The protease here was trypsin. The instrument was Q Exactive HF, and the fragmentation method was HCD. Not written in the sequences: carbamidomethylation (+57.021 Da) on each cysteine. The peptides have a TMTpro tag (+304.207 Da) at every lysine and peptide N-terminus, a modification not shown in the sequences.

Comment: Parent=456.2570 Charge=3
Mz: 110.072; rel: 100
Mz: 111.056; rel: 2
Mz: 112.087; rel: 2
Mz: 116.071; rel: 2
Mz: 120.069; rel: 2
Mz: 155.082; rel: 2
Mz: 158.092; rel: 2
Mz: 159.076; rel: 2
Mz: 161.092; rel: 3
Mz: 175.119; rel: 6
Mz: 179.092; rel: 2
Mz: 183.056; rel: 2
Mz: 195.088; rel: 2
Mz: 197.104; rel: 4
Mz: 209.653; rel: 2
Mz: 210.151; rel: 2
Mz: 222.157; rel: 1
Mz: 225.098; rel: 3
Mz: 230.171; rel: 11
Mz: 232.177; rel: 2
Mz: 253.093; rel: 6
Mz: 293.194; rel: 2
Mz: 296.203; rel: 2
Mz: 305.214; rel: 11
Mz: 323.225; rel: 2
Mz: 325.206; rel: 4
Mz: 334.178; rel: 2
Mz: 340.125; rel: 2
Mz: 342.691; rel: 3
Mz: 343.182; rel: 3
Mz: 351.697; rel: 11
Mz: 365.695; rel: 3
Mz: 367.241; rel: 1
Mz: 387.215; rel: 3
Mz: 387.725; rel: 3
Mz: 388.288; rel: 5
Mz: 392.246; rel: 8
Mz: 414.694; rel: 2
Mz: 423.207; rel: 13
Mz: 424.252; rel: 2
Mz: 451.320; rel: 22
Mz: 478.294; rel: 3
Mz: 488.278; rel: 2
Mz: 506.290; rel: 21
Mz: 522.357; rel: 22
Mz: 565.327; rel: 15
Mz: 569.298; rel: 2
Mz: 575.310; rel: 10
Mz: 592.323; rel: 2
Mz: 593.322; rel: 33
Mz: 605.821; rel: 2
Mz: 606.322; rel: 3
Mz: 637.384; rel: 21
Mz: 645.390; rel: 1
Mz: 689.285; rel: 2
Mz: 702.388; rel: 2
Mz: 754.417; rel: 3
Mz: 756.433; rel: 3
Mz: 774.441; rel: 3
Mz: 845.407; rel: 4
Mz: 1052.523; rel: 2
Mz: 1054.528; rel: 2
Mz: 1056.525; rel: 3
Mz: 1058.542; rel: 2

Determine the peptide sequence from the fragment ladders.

With a charge of 3+, the precursor at m/z 456.2570 amounts to 1365.749 Da as a neutral molecule.

From the C-terminus, the y series, with water plus one proton (19.018) as its origin:
y1 451.320: +432.302 = K(+304.21)
y2 522.357: +71.037 = A
y3 637.384: +115.027 = D
y4 774.441: +137.057 = H
From the last y ion up to MH+: 592.32 = possibly C(+57.02) + Q, after taking off the terminal +304.21

b-ion series, N-terminus onward, starting at 1.007 (a proton):
b1 392.246: +391.239 = S with the terminal +304.21
b2 506.290: +114.044 = N
b3 593.322: +87.032 = S
b5 845.407: +252.085 = possibly D + H
Interval from the last b ion to the full peptide (MH+ less H2O): 503.34 = possibly A + K(+304.21)

Calculated mass 1365.750 Da; matched peptide SNSHDAK.

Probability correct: 0.99
Fragment annotation:
  110.072 H immonium
  197.104 internal SH-CO
  225.098 internal SH
  253.093 internal HD
  305.214 intact tag
  340.125 internal SHD
  365.695 b4^2
  387.725 y4^2
  392.246 b1
  414.694 b5-NH3^2
  423.207 b5^2
  451.320 y1
  478.294 a2
  488.278 b2-H2O
  506.290 b2
  522.357 y2
  565.327 a3
  575.310 b3-H2O
  593.322 b3
  637.384 y3
  756.433 y4-H2O
  774.441 y4
  845.407 b5